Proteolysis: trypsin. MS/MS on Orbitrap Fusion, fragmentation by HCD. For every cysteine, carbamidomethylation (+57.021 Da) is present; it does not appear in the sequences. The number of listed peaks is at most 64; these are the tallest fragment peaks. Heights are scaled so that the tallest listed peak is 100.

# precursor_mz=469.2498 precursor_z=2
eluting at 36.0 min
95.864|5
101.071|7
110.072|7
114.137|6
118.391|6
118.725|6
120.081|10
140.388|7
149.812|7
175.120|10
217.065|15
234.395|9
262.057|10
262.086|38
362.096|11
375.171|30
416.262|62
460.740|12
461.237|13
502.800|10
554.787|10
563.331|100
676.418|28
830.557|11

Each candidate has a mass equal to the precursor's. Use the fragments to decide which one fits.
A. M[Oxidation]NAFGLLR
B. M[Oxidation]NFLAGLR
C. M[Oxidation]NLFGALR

C (M[Oxidation]NLFGALR). Matching b and y ions: 3 for A, 4 for B and 6 for C.

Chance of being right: 0.99
Ion assignments:
- 120.081: F immonium
- 175.120: y1
- 262.086: b2
- 375.171: b3
- 416.262: y4
- 460.740: precursor-NH3++
- 461.237: precursor-NH3++ isotope
- 563.331: y5
- 676.418: y6